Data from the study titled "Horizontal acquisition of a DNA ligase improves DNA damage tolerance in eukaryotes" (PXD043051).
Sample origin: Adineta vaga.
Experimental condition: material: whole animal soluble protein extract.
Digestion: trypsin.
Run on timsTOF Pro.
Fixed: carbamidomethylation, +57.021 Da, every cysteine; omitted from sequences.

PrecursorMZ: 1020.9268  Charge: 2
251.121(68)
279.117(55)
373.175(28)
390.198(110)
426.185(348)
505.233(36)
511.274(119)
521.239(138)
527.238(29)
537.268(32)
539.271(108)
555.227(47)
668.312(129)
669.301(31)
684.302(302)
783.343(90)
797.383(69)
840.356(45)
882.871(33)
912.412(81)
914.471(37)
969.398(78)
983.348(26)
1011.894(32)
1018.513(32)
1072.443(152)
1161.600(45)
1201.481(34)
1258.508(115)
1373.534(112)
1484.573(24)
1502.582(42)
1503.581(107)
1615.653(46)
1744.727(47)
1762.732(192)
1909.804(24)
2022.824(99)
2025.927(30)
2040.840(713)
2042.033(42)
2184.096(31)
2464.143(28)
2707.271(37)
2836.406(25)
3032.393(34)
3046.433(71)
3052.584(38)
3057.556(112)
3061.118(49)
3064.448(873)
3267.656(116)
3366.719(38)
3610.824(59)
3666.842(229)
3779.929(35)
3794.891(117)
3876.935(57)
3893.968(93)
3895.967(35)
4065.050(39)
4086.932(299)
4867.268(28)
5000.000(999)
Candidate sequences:
- MFFIEDGECDIYMNEK (confidence 0.99)
PTMs: only the fixed ones; Elemental formula: C89H129N19O30S3; Precursor error: +3.7 ppm; Intensity explained: 45%; Bond coverage: 13 of 15; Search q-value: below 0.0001; Observed mass: 2039.839 Da; Stretches of unproven order: N14-K16
Labelled peaks:
390.198 → y3
521.239 → y4
684.302 → y5
797.383 → y6
912.412 → y7
1072.443 → y8
1201.481 → y9
1258.508 → y10
1373.534 → y11
1502.582 → y12
1615.653 → y13
1762.732 → y14
1909.804 → y15
279.117 → b2
426.185 → b3
539.271 → b4
668.312 → b5
783.343 → b6
840.356 → b7
969.398 → b8
373.175 → y3-NH3
1484.573 → y12-H2O
1744.727 → y14-H2O
251.121 → a2
511.274 → a4
2040.840 → prec
505.233 → internal FIED
537.268 → internal FFIE